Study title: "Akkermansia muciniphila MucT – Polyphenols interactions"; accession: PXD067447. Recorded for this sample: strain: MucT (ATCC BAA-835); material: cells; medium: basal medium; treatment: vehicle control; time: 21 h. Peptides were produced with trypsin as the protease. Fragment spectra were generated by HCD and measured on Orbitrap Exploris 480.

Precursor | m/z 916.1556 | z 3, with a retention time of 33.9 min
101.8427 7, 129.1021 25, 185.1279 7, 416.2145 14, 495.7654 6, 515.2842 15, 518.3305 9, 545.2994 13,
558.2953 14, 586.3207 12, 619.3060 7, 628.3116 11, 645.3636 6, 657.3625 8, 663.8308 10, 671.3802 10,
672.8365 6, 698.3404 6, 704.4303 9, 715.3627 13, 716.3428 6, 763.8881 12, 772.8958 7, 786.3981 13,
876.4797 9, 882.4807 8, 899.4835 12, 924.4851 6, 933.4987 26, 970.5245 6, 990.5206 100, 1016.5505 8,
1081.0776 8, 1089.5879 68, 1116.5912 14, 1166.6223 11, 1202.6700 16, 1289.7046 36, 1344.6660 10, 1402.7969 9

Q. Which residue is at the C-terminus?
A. K, that is, lysine.

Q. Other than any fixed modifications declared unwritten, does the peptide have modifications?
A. No, none.

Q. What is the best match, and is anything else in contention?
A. GTKEVAEALADSTAISIVGGGDSVTAAKK (confidence 0.99)

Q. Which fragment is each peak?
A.
129.1021  y1-H2O
185.1279  internal AL
416.2145  b4
495.7654  y11^2
515.2842  b5
518.3305  y5
545.2994  y12^2
586.3207  b6
628.3116  b13-H2O^2
645.3636  y14^2
663.8308  b14-H2O^2
672.8365  b14^2
698.3404  b7-NH3
704.4303  y7
715.3627  b7
763.8881  b16-H2O^2
772.8958  b16^2
786.3981  b8
876.4797  y9
899.4835  b9
924.4851  y20^2
933.4987  y10
970.5245  b10
990.5206  y11
1016.5505  y22^2
1081.0776  y23^2
1089.5879  y12
1116.5912  y24^2
1202.6700  y13
1289.7046  y14
1344.6660  b14
1402.7969  y15

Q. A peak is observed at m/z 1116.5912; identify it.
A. m/z 1116.5912 is y24^2: the last 24 residues (AEALADSTAISIVGGGDSVTAAKK), charge 2+.

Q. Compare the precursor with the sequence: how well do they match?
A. The expected m/z is 916.1538, making the error +1.9 ppm.